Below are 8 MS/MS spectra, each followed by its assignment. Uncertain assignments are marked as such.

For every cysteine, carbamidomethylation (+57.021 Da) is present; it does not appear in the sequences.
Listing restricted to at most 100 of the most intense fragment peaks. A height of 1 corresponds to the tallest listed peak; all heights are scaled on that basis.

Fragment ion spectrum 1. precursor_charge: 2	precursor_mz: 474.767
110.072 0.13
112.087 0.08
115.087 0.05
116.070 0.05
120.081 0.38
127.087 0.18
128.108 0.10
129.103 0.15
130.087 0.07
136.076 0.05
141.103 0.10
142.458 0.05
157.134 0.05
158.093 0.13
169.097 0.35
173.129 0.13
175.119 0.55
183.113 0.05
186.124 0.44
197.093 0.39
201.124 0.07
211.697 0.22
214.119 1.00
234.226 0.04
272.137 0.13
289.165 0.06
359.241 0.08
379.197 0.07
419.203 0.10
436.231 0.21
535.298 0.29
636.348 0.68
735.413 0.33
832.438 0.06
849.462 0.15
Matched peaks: Imm-R-NH3 at 112.087 | Imm-F at 120.081 | y1-NH3 at 158.093 | internal VT-CO at 173.129 | y1 at 175.119 | internal VT-H2O at 183.113 | a2 at 186.124 | b2-NH3 at 197.093 | internal VT at 201.124 | b2 at 214.119 | y2-NH3 at 272.137 | y2 at 289.165 | y3-NH3 at 419.203 | y3 at 436.231 | y4 at 535.298 | y5 at 636.348 | y6 at 735.413 | y7-NH3 at 832.438 | y7 at 849.462
Top candidate: VNVTVFNR, probability 99%
Formula: C42H69N13O12 | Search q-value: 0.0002

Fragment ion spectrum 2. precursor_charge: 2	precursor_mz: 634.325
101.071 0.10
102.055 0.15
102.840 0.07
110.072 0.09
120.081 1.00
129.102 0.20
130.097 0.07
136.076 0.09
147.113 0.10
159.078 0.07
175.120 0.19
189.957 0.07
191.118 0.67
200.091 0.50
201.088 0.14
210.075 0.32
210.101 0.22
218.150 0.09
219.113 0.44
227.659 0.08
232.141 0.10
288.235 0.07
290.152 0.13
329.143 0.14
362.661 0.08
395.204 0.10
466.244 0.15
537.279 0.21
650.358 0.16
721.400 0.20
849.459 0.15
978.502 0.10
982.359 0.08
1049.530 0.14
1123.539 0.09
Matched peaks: Imm-Q at 101.071 | Imm-E at 102.055 | Imm-F at 120.081 | Imm-Y at 136.076 | y1 at 175.120 | a2 at 191.118 | internal AE at 201.088 | b2 at 219.113 | y2 at 232.141 | b3 at 290.152 | y3 at 395.204 | y4 at 466.244 | y5 at 537.279 | y6 at 650.358 | y7 at 721.400 | y8 at 849.459 | y9 at 978.502 | y10 at 1049.530
Top candidate: AFAEQALAAYGR, probability 99%
Formula: C57H86N16O17 | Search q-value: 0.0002

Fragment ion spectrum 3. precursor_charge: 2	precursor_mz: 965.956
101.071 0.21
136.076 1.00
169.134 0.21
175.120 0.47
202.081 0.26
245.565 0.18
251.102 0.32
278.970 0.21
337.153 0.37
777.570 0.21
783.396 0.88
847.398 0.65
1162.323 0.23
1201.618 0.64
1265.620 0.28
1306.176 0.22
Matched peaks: Imm-Y at 136.076 | y1 at 175.120 | b3 at 202.081 | y7-CH4SO at 783.396 | y7 at 847.398 | y11-CH4SO at 1201.618 | y11 at 1265.620
Top candidate: SGGYMGISFAIPIDEAM[Oxidation]R, probability 60%; or anything else, probability 40%

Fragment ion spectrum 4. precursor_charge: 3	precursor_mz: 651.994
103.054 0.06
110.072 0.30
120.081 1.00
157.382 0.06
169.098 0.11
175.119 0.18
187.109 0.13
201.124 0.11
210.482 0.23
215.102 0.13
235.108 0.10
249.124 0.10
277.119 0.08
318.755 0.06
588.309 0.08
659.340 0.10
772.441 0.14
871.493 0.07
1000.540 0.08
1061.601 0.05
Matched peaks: Imm-H at 110.072 | Imm-F at 120.081 | internal AP at 169.098 | y1 at 175.119 | a2 at 187.109 | b2 at 215.102 | internal FE-CO at 249.124 | internal FE at 277.119 | y5 at 588.309 | y6 at 659.340 | y7 at 772.441 | y8 at 871.493 | y9 at 1000.540
Top candidate: VDFESAPAHEVLAAVQDR, probability 90%
Formula: C85H132N24O29 | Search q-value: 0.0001

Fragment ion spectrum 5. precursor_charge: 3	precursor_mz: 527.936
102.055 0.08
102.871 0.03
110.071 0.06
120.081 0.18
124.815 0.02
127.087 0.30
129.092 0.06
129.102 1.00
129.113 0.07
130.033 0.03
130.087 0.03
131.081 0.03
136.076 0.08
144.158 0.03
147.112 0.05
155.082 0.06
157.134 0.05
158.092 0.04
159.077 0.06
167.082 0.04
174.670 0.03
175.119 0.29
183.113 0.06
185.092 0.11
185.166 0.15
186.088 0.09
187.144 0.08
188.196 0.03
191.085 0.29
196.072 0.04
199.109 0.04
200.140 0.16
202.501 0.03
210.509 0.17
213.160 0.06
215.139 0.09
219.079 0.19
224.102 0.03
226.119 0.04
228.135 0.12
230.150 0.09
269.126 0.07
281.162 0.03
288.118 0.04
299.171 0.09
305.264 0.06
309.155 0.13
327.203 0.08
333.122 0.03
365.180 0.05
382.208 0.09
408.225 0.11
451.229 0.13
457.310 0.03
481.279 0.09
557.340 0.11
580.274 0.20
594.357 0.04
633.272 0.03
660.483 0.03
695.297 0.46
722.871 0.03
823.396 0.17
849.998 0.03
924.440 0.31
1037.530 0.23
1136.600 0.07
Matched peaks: Imm-E at 102.055 | Imm-F at 120.081 | Imm-R at 129.113 | b2-CH4SO at 155.082 | y1-NH3 at 158.092 | y1 at 175.119 | a2 at 191.085 | b2 at 219.079 | y3(2+) at 226.119 | b3-CH4SO at 269.126 | internal ANL at 299.171 | internal NLV at 327.203 | b3 at 333.122 | b4-CH4SO at 382.208 | y3 at 451.229 | b5-CH4SO at 481.279 | y4 at 580.274 | y5 at 695.297 | y6 at 823.396 | y7 at 924.440 | y8 at 1037.530 | y9 at 1136.600
Top candidate: M[Oxidation]ANLVITKDEFER, probability 99%
Formula: C68H112N18O23S | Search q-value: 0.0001

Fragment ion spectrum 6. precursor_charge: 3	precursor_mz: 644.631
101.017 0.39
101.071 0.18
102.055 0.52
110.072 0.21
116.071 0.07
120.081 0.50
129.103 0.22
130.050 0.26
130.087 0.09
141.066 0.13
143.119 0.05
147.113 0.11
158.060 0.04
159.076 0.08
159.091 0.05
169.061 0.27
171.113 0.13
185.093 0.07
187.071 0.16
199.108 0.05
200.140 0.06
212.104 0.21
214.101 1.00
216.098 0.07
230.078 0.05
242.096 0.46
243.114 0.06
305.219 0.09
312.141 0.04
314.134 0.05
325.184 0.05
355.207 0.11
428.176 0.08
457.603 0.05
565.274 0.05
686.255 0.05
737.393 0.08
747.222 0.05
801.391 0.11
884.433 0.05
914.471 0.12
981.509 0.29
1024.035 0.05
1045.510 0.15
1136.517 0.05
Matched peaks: Imm-Q at 101.071 | a1 at 102.055 | Imm-H at 110.072 | Imm-F at 120.081 | y1-H2O at 129.103 | y1-NH3 at 130.087 | y1 at 147.113 | a2 at 159.076 | b2-H2O at 169.061 | b2 at 187.071 | y2-H2O at 200.140 | internal PTD at 314.134 | y3 at 355.207 | internal PTDN at 428.176 | y7-CH4SO at 737.393 | y7 at 801.391 | y8 at 914.471
Top candidate: EGEPTDNFQLGM[Oxidation]ELHAK, probability 90%
Formula: C82H126N22O30S | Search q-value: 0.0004

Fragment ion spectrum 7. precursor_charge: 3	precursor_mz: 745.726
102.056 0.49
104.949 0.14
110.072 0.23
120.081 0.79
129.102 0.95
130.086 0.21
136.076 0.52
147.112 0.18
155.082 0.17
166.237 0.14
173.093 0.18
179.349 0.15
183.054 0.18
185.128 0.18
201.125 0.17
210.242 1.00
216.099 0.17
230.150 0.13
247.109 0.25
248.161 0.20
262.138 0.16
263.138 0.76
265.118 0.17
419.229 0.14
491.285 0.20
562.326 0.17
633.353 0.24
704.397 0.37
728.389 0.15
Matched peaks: Imm-E at 102.056 | Imm-F at 120.081 | y1-H2O at 129.102 | y1-NH3 at 130.086 | y1 at 147.112 | b2-H2O at 155.082 | b2 at 173.093 | y2-H2O at 230.150 | y2 at 248.161 | y5 at 491.285 | y6 at 562.326 | y7 at 633.353 | y8 at 704.397 | b7 at 728.389
Top candidate: ATKQAVEIAETNFQAAATAATK, probability 90%
Formula: C96H159N27O34 | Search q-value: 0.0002

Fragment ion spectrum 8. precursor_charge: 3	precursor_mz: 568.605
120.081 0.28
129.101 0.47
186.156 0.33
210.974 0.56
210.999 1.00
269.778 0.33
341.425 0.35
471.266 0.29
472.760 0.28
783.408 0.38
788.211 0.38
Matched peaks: y4 at 471.266 | y8 at 783.408
Top candidate: ATTEAAATGM[Oxidation]PAGSPAQR, probability 60%; or anything else, probability 40%

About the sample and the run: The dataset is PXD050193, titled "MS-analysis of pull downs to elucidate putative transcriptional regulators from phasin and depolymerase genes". Species sampled: Cupriavidus necator H16. Promoter pull-down assays with crude protein extracts of a Ralstonia eutropha (Cupriavidus necator) H16-derived PHA copolymer-producing strain were used to find putative transcriptional regulators of the phasin gene phaP1 and the depolymerase genes phaZ3 and phaZ5. Extracts came from the growth phase (24 h, basal PHA) and the PHA-accumulation phase (72 h) on canola oil. Peptides were generated by digestion with trypsin. Instrument: Q Exactive HF. Fragment m/z values are singly charged equivalents where a charge could be assigned, and as recorded otherwise.